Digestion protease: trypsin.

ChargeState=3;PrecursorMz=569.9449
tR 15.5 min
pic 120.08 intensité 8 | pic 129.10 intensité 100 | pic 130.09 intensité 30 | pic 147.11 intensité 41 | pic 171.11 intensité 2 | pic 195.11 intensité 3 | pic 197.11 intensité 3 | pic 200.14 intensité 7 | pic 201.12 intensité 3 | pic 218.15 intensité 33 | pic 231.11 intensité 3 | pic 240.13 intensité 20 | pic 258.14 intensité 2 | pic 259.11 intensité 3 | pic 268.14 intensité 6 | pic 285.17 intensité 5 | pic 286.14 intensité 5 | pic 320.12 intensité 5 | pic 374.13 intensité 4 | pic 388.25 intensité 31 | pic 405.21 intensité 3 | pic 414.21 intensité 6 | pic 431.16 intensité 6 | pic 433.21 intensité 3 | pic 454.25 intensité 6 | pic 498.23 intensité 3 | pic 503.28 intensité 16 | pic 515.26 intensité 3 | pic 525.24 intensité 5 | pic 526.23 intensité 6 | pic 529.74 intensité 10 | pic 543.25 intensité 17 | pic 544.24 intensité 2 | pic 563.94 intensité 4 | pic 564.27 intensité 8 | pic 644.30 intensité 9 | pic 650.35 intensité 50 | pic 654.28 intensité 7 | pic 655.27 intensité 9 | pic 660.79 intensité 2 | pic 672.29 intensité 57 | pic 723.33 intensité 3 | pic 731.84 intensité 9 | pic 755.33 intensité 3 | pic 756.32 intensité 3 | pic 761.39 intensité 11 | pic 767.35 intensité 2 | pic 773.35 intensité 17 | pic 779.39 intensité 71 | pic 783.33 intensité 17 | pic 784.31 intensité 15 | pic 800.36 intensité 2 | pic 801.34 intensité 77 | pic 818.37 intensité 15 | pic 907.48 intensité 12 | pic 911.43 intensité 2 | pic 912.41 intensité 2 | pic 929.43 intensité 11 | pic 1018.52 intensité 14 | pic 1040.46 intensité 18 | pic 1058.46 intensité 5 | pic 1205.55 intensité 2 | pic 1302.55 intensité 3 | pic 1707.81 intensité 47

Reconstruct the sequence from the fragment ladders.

The neutral mass is 1706.813 Da for the 3+ precursor at m/z 569.9449.

For the y series, read from the C-terminus and start from water plus a proton (19.018):
y1 147.11: +128.09 = K
y2 218.15: +71.04 = A
y4 388.25: +170.10 = perhaps A + V, or G + L/I (order unknown)
y5 503.28: +115.03 = D
y6 650.35: +147.07 = F
y7 779.39: +129.04 = E
y8 907.48: +128.09 = K
Last y -> MH+ (whole peptide): 800.34 = a stretch of undetermined residues

b series read N-terminus first; origin at a proton (1.007):
b2 285.17: +284.16 = perhaps Q + R (order unknown)
b3 414.21: +129.04 = E
b4 543.25: +129.04 = E
b5 672.29: +129.04 = E
b6 801.34: +129.05 = E
b7 929.43: +128.09 = K
b8 1058.46: +129.03 = E
b9 1205.55: +147.09 = F

These steps get as far as [284.16]EEEEKEFD[170.10]AK, leaving the gaps open.

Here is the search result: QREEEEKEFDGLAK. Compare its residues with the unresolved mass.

- QR: calculated 284.160, observed 284.16
- GL: calculated 170.106, observed 170.10
Its calculated mass is 1706.811 Da, and the precursor gives 1706.813.

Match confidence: 99%
Fragment ions: 147.11: y1 +K; 218.15: y2 +A; 388.25: y4 +GL; 503.28: y5 +D; 650.35: y6 +F; 779.39: y7 +E; 907.48: y8 +K; 454.25: y8 2+; 285.17: b2 +QR; 414.21: b3 +E; 543.25: b4 +E; 672.29: b5 +E; 801.34: b6 +E; 929.43: b7 +K; 1058.46: b8 +E; 529.74: b8 2+; 1205.55: b9 +F; 660.79: b10 2+ +D; 129.10: y1-H2O; 130.09: y1-NH3; 200.14: y2-H2O; 201.12: y2-NH3; 761.39: y7-H2O; 1018.52: y9-H2O; 268.14: b2-NH3; 525.24: b4-H2O; 526.23: b4-NH3; 654.28: b5-H2O; 655.27: b5-NH3; 783.33: b6-H2O; 784.31: b6-NH3; 911.43: b7-H2O; 912.41: b7-NH3; 1040.46: b8-H2O; 1302.55: b10-H2O; 515.26: a4; 644.30: a5; 773.35: a6; 563.94: precursor-H2O 3+; 1707.81: precursor; 171.11: internal-GL; 240.13: internal-EK-H2O; 258.14: internal-EK; 286.14: internal-DGL; 320.12: internal-FDG; 405.21: internal-KEF; 433.21: internal-FDGL; 120.08: immonium F; 564.27: precursor-H2O 3+ M+1